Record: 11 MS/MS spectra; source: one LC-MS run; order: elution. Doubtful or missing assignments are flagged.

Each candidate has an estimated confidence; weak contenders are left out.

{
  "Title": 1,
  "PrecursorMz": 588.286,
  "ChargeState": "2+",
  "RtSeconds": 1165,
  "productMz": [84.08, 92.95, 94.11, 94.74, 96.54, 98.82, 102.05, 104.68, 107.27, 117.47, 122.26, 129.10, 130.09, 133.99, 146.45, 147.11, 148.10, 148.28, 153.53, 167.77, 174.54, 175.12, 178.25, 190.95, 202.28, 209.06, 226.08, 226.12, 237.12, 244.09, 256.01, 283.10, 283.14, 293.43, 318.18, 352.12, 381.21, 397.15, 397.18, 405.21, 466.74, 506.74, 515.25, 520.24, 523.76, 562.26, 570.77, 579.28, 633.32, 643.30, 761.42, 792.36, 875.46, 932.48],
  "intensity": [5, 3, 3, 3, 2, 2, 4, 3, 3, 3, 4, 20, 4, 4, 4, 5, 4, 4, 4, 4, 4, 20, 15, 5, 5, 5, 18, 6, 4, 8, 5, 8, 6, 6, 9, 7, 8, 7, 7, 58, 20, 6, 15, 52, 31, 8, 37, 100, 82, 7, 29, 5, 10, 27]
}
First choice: ENGNKLDSE[+14.0157]R
Conf.: good, 90%
Observed mass: 1174.557 Da
Peak identities: imm K-NH3 = 84.08 | a1+ = 102.05 | y1+ = 175.12 | b2-H2O+ = 226.08 | b2+ = 244.09 | b3-H2O+ = 283.10 | y2+ = 318.18 | y6++ = 381.21 | b4-H2O+ = 397.15 | y3+ = 405.21 | y8++ = 466.74 | y9-NH3++ = 515.25 | y4+ = 520.24 | y9++ = 523.76 | p-H2O++ = 579.28 | y5+ = 633.32 | y6+ = 761.42 | y7+ = 875.46 | y8+ = 932.48

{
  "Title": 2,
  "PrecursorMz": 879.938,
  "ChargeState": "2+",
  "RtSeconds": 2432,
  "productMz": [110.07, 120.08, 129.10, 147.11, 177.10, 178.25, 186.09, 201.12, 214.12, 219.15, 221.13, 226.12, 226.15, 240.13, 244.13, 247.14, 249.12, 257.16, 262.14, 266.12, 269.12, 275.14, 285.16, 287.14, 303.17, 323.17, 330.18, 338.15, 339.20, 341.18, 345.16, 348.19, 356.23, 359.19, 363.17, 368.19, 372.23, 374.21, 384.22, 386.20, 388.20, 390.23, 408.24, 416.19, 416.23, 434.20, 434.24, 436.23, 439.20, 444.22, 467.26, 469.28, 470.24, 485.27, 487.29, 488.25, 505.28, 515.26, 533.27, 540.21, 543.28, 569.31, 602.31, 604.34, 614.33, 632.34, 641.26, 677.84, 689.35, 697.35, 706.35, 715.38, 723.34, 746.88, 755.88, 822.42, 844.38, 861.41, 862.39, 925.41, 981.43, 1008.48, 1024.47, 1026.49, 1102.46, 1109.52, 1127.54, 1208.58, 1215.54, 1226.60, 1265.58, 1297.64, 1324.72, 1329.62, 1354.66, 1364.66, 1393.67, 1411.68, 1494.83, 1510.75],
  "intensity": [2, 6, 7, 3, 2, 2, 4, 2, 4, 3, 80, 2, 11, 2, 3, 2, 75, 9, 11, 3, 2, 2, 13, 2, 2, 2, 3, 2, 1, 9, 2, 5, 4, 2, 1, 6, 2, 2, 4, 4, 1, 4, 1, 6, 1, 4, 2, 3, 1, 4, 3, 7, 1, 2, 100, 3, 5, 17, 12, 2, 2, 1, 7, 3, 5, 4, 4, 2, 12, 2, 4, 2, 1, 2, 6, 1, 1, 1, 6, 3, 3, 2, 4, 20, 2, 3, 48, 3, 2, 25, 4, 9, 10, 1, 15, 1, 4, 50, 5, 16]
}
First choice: TFVGGAVTFW[+3.9949]SDPKDK
Conf.: good, 90%
Observed mass: 1757.861 Da
Peak identities: imm F = 120.08 | y1-H2O+ = 129.10 | y1+ = 147.11 | internal GGA = 186.09 | internal VT = 201.12 | internal VGG = 214.12 | internal FV-CO = 219.15 | a2+ = 221.13 | internal PK = 226.15 | y2-H2O+ = 244.13 | internal FV = 247.14 | b2+ = 249.12 | y2+ = 262.14 | internal VGGA = 285.16 | b3-H2O+ = 330.18 | internal FW[+3.9949] = 338.15 | internal DPK = 341.18 | b3+ = 348.19 | y3-H2O+ = 372.23 | y3+ = 390.23 | internal TFW[+3.9949] = 439.20 | b5-H2O+ = 444.22 | y4-H2O+ = 469.28 | y4+ = 487.29 | a6+ = 505.28 | b6-H2O+ = 515.26 | b6+ = 533.27 | internal FW[+3.9949]SD = 540.21 | y5+ = 602.31 | a7+ = 604.34 | b7-H2O+ = 614.33 | b7+ = 632.34 | y12++ = 677.84 | y6+ = 689.35 | y13++ = 706.35 | b8-H2O+ = 715.38 | y14-H2O++ = 746.88 | y14++ = 755.88 | y7-H2O+ = 861.41 | y7-NH3+ = 862.39 | y8-H2O+ = 1008.48 | y8+ = 1026.49 | y9-H2O+ = 1109.52 | y9+ = 1127.54 | y10+ = 1226.60 | y11+ = 1297.64 | y12+ = 1354.66 | y13-H2O+ = 1393.67 | y13+ = 1411.68 | y14+ = 1510.75

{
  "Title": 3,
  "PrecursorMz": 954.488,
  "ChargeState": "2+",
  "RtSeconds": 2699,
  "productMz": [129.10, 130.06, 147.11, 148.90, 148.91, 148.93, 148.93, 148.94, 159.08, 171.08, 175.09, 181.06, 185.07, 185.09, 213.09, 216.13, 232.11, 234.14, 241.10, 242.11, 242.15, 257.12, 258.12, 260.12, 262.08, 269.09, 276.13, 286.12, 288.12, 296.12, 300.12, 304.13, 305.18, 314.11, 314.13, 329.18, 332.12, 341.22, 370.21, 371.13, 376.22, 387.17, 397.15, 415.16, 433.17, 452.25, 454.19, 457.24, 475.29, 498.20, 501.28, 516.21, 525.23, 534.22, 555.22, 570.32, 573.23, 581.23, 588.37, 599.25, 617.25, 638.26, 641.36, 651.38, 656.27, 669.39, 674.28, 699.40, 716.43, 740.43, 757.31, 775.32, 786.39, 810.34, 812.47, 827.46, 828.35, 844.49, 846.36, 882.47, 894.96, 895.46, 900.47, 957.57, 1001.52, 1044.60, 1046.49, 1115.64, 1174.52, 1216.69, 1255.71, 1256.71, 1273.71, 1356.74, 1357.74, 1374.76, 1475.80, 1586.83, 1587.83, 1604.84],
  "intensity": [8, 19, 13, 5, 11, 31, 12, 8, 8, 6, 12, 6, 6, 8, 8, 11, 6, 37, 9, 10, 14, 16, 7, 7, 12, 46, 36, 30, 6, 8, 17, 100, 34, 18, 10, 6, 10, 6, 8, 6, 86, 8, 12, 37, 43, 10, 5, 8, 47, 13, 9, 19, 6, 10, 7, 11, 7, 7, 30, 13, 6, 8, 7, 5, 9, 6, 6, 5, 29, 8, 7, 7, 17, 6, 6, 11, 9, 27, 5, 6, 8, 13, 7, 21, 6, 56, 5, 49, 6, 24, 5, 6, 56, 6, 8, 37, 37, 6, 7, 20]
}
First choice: TW[+15.9949]ETTGTASLQQLVAASK
Conf.: speculative, 35%
Runners-up: TW[+15.9949]ETTGTASLQQIVAASK (speculative, 35%)
Mass alone cannot separate the I and L versions.
Observed mass: 1906.961 Da
Peak identities (best match): y1-H2O+ = 129.10 | y1+ = 147.11 | internal TG = 159.08 | y2-H2O+ = 216.13 | y2+ = 234.14 | internal TTG-H2O = 242.11 | internal LQ = 242.15 | internal QQ = 257.12 | internal TTG = 260.12 | a2+ = 276.13 | b2-H2O+ = 286.12 | b2+ = 304.13 | y3+ = 305.18 | internal W[+15.9949]E-H2O = 314.11 | internal SLQ = 329.18 | internal W[+15.9949]E = 332.12 | internal QLV = 341.22 | internal LQQ = 370.21 | y4+ = 376.22 | b3-H2O+ = 415.16 | b3+ = 433.17 | internal SLQQ = 457.24 | y5+ = 475.29 | b4-H2O+ = 516.21 | b4+ = 534.22 | y6+ = 588.37 | b5-H2O+ = 617.25 | b6-H2O+ = 674.28 | y7-NH3+ = 699.40 | y7+ = 716.43 | b7-H2O+ = 775.32 | y8-NH3+ = 827.46 | y8+ = 844.49 | b8-H2O+ = 846.36 | y17-H2O++ = 894.96 | y17-H2O++ iso1 = 895.46 | y9+ = 957.57 | y10+ = 1044.60 | y11+ = 1115.64 | y12+ = 1216.69 | y13-H2O+ = 1255.71 | y13-H2O+ iso1 = 1256.71 | y13+ = 1273.71 | y14-H2O+ = 1356.74 | y14-NH3+ = 1357.74 | y14+ = 1374.76 | y15+ = 1475.80 | y16-H2O+ = 1586.83 | y16-NH3+ = 1587.83 | y16+ = 1604.84

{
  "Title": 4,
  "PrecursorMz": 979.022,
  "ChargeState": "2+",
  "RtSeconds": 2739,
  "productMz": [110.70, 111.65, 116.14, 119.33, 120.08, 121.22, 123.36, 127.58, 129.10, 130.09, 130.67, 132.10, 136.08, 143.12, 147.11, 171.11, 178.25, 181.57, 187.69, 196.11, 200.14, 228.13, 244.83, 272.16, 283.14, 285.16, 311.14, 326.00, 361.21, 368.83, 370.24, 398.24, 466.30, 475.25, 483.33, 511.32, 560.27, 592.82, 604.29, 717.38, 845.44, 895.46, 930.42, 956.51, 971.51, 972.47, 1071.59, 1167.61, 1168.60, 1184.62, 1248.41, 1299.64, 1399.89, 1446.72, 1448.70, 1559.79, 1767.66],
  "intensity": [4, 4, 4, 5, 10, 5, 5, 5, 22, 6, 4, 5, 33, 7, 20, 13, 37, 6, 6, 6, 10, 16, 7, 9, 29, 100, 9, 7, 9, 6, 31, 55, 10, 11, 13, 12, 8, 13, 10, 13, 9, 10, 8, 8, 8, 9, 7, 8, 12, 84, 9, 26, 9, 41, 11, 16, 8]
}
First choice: GLNLIFDPNKQLENAE[+14.0157]K
Conf.: good, 90%
Observed mass: 1956.029 Da
Peak identities: imm F = 120.08 | y1-H2O+ = 129.10 | y1-NH3+ = 130.09 | a2+ = 143.12 | y1+ = 147.11 | b2+ = 171.11 | internal LN-CO = 200.14 | internal LN = 228.13 | y2-H2O+ = 272.16 | b3+ = 285.16 | y3+ = 361.21 | a4+ = 370.24 | b4+ = 398.24 | y4+ = 475.25 | a5+ = 483.33 | b5+ = 511.32 | y10++ = 592.82 | y5+ = 604.29 | y6+ = 717.38 | y7+ = 845.44 | y8-NH3+ = 956.51 | y10-NH3+ = 1167.61 | y10+ = 1184.62 | y11+ = 1299.64 | y12+ = 1446.72 | y13+ = 1559.79

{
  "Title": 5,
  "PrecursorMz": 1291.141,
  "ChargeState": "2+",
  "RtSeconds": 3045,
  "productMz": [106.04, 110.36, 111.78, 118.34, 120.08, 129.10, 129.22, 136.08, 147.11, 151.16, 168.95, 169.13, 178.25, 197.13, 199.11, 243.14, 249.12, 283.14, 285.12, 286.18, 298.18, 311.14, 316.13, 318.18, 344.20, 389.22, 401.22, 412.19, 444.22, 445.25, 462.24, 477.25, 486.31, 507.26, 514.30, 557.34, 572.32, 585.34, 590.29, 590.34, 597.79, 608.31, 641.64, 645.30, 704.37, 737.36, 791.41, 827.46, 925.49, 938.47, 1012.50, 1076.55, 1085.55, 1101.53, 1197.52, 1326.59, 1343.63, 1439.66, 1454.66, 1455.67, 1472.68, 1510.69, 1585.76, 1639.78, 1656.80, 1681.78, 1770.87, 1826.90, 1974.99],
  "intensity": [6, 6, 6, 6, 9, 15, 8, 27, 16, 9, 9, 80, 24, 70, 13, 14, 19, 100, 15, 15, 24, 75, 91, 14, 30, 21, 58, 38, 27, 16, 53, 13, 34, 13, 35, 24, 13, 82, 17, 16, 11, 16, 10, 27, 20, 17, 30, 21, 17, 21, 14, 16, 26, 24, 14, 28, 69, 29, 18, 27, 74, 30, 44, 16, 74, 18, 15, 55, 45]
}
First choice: YFTPVFGLAIEGNAYFSNKPW[+31.9898]K
Conf.: good, 90%
Observed mass: 2580.267 Da
Peak identities: imm F = 120.08 | y1-H2O+ = 129.10 | imm Y = 136.08 | y1+ = 147.11 | internal PV-CO = 169.13 | internal PV = 197.13 | internal TP = 199.11 | internal NK = 243.14 | internal FT = 249.12 | a2+ = 283.14 | internal TPV = 298.18 | b2+ = 311.14 | internal PW[+31.9898] = 316.13 | internal FGL = 318.18 | internal PVF = 344.20 | internal FGLA = 389.22 | internal PVFG = 401.22 | b3+ = 412.19 | y3-H2O+ = 444.22 | internal FTPV = 445.25 | y3+ = 462.24 | internal FSNK = 477.25 | internal PVFGL = 514.30 | y4-H2O+ = 572.32 | internal PVFGLA = 585.34 | b5+ = 608.31 | y5+ = 704.37 | b6-H2O+ = 737.36 | y6+ = 791.41 | b8+ = 925.49 | y7+ = 938.47 | y19-H2O++ = 1076.55 | y19++ = 1085.55 | y8+ = 1101.53 | y11+ = 1343.63 | y12-H2O+ = 1454.66 | y12-H2O+ iso1 = 1455.67 | y12+ = 1472.68 | y13+ = 1585.76 | y14-NH3+ = 1639.78 | y14+ = 1656.80 | y16+ = 1826.90

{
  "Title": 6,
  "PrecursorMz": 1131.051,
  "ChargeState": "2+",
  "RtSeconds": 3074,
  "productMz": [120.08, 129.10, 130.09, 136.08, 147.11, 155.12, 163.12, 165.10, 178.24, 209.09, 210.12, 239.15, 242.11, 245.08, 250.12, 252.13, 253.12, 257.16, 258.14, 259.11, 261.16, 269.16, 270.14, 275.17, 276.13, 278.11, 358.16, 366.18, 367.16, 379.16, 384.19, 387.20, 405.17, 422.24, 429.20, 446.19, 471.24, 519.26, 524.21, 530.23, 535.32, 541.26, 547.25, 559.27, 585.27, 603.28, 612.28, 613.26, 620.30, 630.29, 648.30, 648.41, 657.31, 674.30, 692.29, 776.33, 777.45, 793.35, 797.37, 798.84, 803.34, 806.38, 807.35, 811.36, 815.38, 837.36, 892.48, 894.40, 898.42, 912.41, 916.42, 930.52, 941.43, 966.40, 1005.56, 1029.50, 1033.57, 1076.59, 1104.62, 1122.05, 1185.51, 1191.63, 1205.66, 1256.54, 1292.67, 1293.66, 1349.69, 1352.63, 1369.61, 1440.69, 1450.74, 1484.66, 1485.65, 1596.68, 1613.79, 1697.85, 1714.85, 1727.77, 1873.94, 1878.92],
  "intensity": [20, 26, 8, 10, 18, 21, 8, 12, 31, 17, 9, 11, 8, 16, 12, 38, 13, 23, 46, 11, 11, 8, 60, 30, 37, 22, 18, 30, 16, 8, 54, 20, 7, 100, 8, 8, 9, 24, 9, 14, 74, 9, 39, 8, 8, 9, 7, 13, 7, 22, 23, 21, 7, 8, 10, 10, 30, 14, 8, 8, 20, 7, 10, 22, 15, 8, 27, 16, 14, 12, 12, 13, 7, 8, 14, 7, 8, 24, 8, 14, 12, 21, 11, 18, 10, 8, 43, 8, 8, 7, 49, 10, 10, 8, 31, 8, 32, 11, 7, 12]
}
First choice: [+26.0157]-DKNYTYTGTDAIDEIIFQK
Conf.: good, 90%
Observed mass: 2260.087 Da
Peak identities: imm F = 120.08 | y1-H2O+ = 129.10 | y1-NH3+ = 130.09 | imm Y = 136.08 | y1+ = 147.11 | internal DE = 245.08 | internal NY-CO = 250.12 | b2-H2O+ = 252.13 | b2-NH3+ = 253.12 | y2-H2O+ = 257.16 | y2-NH3+ = 258.14 | internal IF = 261.16 | b2+ = 270.14 | y2+ = 275.17 | internal FQ = 276.13 | internal NY = 278.11 | internal IDE = 358.16 | b3-H2O+ = 366.18 | b3-NH3+ = 367.16 | internal NYT = 379.16 | b3+ = 384.19 | y3+ = 422.24 | internal AIDE = 429.20 | internal IDEI = 471.24 | a4+ = 519.26 | b4-NH3+ = 530.23 | y4+ = 535.32 | b4+ = 547.25 | a5+ = 620.30 | b5-H2O+ = 630.29 | b5+ = 648.30 | y5+ = 648.41 | y6+ = 777.45 | b6-H2O+ = 793.35 | b14-NH3++ = 798.84 | b14++ = 807.35 | b6+ = 811.36 | y7+ = 892.48 | b7-H2O+ = 894.40 | b7+ = 912.41 | y8+ = 1005.56 | y9+ = 1076.59 | p-H2O++ = 1122.05 | b10+ = 1185.51 | y10+ = 1191.63 | b11+ = 1256.54 | y11+ = 1292.67 | y12+ = 1349.69 | b12+ = 1369.61 | y13+ = 1450.74 | b13+ = 1484.66 | b14-NH3+ = 1596.68 | y14+ = 1613.79 | y15+ = 1714.85

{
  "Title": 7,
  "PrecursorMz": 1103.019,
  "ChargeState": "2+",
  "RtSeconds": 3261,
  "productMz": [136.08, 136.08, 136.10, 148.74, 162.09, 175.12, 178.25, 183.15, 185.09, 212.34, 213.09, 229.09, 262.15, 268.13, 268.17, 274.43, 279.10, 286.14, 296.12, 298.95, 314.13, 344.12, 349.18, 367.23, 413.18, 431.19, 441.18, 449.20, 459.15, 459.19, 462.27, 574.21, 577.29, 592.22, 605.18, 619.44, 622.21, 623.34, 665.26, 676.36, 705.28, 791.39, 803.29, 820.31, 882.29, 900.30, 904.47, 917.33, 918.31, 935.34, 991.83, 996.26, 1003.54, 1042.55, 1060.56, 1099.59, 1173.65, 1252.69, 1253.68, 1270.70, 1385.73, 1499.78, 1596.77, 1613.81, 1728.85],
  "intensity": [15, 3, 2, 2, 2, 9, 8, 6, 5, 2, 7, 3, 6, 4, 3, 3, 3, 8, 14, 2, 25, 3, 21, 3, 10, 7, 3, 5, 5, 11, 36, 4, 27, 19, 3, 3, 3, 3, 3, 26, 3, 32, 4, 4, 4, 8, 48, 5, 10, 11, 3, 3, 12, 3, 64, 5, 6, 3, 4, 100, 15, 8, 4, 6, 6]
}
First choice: [+26.0157]-EGTYDNNDPIGVLDVDISSR
Conf.: fair, 75%
Observed mass: 2204.023 Da
Peak identities: imm Y = 136.08 | y1+ = 175.12 | a2+ = 185.09 | b2+ = 213.09 | internal NN = 229.09 | y2+ = 262.15 | internal PIG = 268.17 | internal YD = 279.10 | a3+ = 286.14 | b3-H2O+ = 296.12 | b3+ = 314.13 | internal DNN = 344.12 | y3+ = 349.18 | internal PIGV = 367.23 | b4-H2O+ = 459.19 | y4+ = 462.27 | b5-H2O+ = 574.21 | y5+ = 577.29 | b5+ = 592.22 | y6+ = 676.36 | y7+ = 791.39 | b7-NH3+ = 803.29 | b7+ = 820.31 | y8+ = 904.47 | b8-H2O+ = 917.33 | b8-NH3+ = 918.31 | b8+ = 935.34 | y9+ = 1003.54 | y10-H2O+ = 1042.55 | y10+ = 1060.56 | y11+ = 1173.65 | y12-H2O+ = 1252.69 | y12-NH3+ = 1253.68 | y12+ = 1270.70 | y13+ = 1385.73 | y14+ = 1499.78 | y15+ = 1613.81 | y16+ = 1728.85

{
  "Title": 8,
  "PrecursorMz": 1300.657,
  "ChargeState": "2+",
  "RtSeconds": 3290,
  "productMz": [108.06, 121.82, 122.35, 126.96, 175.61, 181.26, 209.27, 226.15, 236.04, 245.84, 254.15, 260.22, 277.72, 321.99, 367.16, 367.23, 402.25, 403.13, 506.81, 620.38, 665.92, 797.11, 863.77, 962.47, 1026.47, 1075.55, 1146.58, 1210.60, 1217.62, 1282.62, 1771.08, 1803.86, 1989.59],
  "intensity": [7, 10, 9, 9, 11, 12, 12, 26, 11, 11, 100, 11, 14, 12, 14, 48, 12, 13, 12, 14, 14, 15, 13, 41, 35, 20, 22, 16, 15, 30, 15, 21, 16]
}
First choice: [+26.0157]-LNIPVGLTNDANAAAIGEM[+15.9949]QYGVAR
Conf.: tentative, 40%
Observed mass: 2599.299 Da
Peak identities: a2+ = 226.15 | b2+ = 254.15 | b3+ = 367.23 | y4+ = 402.25 | b6+ = 620.38 | y9-CH4SO+ = 962.47 | y9+ = 1026.47 | y10-CH4SO+ = 1075.55 | y11+ = 1210.60 | y18-CH4SO+ = 1803.86

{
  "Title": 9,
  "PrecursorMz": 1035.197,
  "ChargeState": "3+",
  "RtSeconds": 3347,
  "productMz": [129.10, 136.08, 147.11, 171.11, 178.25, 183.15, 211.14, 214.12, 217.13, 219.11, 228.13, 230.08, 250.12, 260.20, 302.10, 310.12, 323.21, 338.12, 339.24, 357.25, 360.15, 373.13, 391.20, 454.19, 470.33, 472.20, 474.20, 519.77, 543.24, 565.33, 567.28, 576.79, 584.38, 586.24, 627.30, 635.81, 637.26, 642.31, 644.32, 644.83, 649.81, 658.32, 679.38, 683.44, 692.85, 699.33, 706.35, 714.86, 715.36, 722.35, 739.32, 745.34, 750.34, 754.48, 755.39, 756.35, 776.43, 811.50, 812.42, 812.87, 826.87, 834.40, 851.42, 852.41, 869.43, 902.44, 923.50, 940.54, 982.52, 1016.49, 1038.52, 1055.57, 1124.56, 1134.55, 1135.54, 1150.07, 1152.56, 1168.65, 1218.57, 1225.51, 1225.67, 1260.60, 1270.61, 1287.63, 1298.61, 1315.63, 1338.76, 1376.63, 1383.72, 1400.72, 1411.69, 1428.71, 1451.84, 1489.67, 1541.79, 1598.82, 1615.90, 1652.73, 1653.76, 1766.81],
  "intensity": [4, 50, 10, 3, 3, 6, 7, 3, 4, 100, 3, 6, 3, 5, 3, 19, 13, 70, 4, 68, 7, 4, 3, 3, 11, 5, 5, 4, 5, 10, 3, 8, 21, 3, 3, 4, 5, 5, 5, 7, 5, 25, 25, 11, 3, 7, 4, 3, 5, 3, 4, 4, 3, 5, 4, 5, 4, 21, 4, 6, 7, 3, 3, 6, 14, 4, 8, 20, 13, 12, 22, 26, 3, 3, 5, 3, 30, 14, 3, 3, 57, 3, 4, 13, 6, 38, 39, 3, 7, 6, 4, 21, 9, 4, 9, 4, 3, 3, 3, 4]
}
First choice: [+43.0058]-YMPPKLENPFDNYIIGLDEGAVNIPLK
Conf.: tentative, 45%
Runners-up: [+43.0058]-YMPPKLENPFDNYILGLDEGAVNIPLK (tentative, 45%)
Mass alone cannot separate the I and L versions.
Observed mass: 3102.569 Da
Peak identities (best match): y1-H2O+ = 129.10 | imm Y = 136.08 | y1+ = 147.11 | internal IG = 171.11 | internal IP-CO = 183.15 | internal IP = 211.14 | internal VN = 214.12 | internal NI = 228.13 | y2+ = 260.20 | internal DEG = 302.10 | a2+ = 310.12 | internal PPK = 323.21 | b2+ = 338.12 | y3-H2O+ = 339.24 | y3+ = 357.25 | internal PFD = 360.15 | internal DEGA = 373.13 | internal NYI = 391.20 | y4+ = 470.33 | internal NPFD = 474.20 | internal PPKLE = 565.33 | y5+ = 584.38 | internal PFDNY = 637.26 | b5-H2O+ = 642.31 | internal PPKLEN = 679.38 | y6+ = 683.44 | b12++ = 745.34 | internal PFDNYI = 750.34 | y7+ = 754.48 | b6-H2O+ = 755.39 | y8+ = 811.50 | b13++ = 826.87 | b7+ = 902.44 | y9+ = 940.54 | b8+ = 1016.49 | y10+ = 1055.57 | y11+ = 1168.65 | y12+ = 1225.67 | b10+ = 1260.60 | y13+ = 1338.76 | y14+ = 1451.84 | b12+ = 1489.67 | b13+ = 1652.73

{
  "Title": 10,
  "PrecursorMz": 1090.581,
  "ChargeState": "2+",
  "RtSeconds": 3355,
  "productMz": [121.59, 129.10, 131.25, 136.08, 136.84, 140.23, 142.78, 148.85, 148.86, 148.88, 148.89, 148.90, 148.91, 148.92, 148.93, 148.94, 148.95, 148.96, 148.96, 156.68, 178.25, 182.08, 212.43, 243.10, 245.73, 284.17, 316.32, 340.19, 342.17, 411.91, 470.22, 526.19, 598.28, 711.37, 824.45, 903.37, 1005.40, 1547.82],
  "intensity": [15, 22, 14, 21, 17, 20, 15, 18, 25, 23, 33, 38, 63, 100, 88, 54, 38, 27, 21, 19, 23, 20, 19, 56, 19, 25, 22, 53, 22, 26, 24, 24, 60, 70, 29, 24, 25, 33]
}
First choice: [+26.0157]-SEVQQLLAKPQPSNPLELY
Conf.: tentative, 40%
Observed mass: 2179.147 Da
Peak identities: imm Y = 136.08 | y1+ = 182.08 | b2+ = 243.10 | internal PLE = 340.19 | b3+ = 342.17 | b4+ = 470.22 | b5+ = 598.28 | b6+ = 711.37 | b7+ = 824.45

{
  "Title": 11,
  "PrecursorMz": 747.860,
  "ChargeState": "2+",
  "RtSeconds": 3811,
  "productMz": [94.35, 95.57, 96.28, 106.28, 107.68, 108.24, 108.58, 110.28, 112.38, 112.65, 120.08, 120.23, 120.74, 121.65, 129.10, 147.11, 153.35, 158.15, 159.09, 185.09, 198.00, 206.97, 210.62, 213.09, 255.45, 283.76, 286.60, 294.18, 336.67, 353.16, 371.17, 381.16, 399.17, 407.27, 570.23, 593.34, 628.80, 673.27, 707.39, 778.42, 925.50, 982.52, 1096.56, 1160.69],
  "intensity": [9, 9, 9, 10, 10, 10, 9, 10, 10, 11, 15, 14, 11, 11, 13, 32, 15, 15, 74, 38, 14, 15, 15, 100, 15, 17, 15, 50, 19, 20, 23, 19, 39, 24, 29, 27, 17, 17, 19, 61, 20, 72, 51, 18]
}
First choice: [+26.0157]-EGWNGFANWLFK
Conf.: good, 90%
Observed mass: 1493.705 Da
Peak identities: imm F = 120.08 | y1-H2O+ = 129.10 | y1+ = 147.11 | imm W = 159.09 | a2+ = 185.09 | b2+ = 213.09 | y2+ = 294.18 | a3+ = 371.17 | b3-H2O+ = 381.16 | b3+ = 399.17 | y3+ = 407.27 | b5+ = 570.23 | y4+ = 593.34 | y5+ = 707.39 | y6+ = 778.42 | y7+ = 925.50 | y8+ = 982.52 | y9+ = 1096.56

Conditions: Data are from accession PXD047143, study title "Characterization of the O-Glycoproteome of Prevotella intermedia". organism=Prevotella intermedia ATCC 25611 = DSM 20706. Sample conditions: strain: ATCC 25611. Proteolysis was carried out with trypsin. Run on Orbitrap Fusion Lumos.